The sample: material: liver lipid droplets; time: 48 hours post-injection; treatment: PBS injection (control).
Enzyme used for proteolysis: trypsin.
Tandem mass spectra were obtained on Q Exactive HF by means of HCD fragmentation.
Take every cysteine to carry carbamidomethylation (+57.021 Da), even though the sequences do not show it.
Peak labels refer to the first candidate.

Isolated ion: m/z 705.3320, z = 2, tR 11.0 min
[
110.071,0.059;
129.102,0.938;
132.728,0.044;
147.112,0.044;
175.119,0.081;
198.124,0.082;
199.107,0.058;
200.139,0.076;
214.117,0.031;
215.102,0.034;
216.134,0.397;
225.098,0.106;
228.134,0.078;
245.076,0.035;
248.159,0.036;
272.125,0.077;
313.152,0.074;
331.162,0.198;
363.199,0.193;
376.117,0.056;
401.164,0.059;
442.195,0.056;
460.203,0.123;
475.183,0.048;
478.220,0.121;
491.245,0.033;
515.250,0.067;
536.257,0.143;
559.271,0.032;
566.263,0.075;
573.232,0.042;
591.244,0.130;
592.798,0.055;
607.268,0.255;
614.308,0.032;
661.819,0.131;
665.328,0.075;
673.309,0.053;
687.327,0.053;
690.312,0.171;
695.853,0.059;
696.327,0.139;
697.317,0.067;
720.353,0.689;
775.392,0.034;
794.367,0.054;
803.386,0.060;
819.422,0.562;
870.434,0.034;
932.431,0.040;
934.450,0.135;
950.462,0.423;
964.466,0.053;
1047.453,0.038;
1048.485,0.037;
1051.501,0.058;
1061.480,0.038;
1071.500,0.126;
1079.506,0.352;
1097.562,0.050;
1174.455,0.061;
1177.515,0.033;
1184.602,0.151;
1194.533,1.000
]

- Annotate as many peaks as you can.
  175.119 y1 +R, 363.199 y3 +ST, 478.220 y4 +D, 607.268 y5 +E, 720.353 y6 +L, 819.422 y7 +V, 950.462 y8 +M, 1079.506 y9 +E, 1194.533 y10 +D, 661.819 y11^2 +K, 216.134 b2 +SK, 331.162 b3 +D, 460.203 b4 +E, 591.244 b5 +M, 690.312 b6 +V, 932.431 b8 +LE, 1177.515 y10-NH3, 198.124 b2-H2O, 199.107 b2-NH3, 313.152 b3-H2O, 442.195 b4-H2O, 573.232 b5-H2O, 696.327 prec-H2O^2, 245.076 int. DE, 376.117 int. DEM, 475.183 int. DEMV

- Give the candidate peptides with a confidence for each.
  SKDEMVLEDSTR, probability 99%

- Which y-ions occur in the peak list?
  y1, y3, y4, y5, y6, y7, y8, y9, y10 and y11.

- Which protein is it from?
  Calcium-transporting ATPase (atp2a2b, A0A8D3C1G8), residues 662 to 673; it is shared, with other genes numbering 1.

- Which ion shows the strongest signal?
  Peak at m/z 1194.533, assigned y10: the last 10 residues (DEMVLEDSTR), charge 1+.